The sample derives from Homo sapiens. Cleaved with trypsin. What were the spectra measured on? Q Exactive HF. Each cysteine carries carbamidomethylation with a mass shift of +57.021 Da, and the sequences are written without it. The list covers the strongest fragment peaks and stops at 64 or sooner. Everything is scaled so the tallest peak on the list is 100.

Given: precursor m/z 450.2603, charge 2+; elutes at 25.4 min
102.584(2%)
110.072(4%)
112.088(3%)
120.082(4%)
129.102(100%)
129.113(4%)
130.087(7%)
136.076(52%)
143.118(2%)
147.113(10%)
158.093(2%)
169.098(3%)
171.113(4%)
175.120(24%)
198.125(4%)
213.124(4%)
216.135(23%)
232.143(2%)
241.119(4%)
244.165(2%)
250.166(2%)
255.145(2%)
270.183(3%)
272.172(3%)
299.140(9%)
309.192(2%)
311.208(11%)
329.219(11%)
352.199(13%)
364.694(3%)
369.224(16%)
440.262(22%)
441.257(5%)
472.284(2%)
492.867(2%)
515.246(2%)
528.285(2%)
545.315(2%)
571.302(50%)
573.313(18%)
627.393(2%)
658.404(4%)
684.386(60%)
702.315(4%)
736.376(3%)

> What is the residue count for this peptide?
Residues: 8.

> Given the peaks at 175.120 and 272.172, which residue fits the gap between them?
The separation is 97.052, consistent with proline (P) at residue mass 97.053.

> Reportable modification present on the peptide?
No, none.

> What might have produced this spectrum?
1. SKLMAPPR	0.99

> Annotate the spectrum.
{"112.088": "imm R-NH3", "129.113": "imm R", "158.093": "y1-NH3", "169.098": "int(AP)", "175.120": "y1", "198.125": "b2-H2O", "216.135": "b2", "255.145": "y2-NH3", "272.172": "y2", "311.208": "b3-H2O", "329.219": "b3", "352.199": "y3-NH3", "369.224": "y3", "440.262": "y4", "441.257": "precursor-H2O 2+", "571.302": "y5", "684.386": "y6"}